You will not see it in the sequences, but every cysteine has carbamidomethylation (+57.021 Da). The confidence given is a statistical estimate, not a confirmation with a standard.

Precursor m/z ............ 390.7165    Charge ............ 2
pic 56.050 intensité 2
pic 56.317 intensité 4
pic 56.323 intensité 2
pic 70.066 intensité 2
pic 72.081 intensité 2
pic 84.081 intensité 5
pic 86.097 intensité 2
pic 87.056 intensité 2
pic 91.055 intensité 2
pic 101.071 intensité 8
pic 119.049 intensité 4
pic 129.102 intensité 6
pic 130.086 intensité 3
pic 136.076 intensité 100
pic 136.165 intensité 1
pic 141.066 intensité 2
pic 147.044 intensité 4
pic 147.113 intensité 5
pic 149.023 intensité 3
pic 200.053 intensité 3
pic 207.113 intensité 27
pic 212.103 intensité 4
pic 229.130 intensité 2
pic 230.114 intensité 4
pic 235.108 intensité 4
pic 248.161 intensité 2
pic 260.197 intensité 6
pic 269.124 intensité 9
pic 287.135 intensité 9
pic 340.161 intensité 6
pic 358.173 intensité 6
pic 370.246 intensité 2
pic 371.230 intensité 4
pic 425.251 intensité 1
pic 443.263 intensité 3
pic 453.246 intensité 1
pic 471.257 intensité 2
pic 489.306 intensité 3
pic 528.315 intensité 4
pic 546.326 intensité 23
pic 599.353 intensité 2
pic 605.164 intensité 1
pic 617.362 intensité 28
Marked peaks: 84.081 (Imm-K-NH3), 86.097 (Imm-L/I), 101.071 (Imm-Q), 129.102 (y1-H2O+), 130.086 (y1-NH3+), 136.076 (Imm-Y), 147.113 (y1+), 207.113 (a2+), 212.103 (int(TQ-H2O)), 230.114 (int(TQ)), 235.108 (b2+), 260.197 (y2+), 269.124 (int(GTQ-H2O)), 287.135 (int(GTQ)), 358.173 (int(AGTQ)), 370.246 (y3-H2O+), 371.230 (y3-NH3+), 489.306 (y4+), 528.315 (y5-H2O+), 546.326 (y5+), 599.353 (y6-H2O+), 617.362 (y6+)
Proposed sequence: YAGTQIK (high, 99%)
Matched intensity: 84%
Backbone bonds with an ion: 5 of 6
Observed mass: 779.418 Da

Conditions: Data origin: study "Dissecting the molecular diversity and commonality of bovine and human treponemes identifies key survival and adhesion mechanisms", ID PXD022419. Experimental condition: organism: Treponema phagedenis; material: cell pellet. Proteolytic enzyme: trypsin. The mass spectrometer was Q Exactive.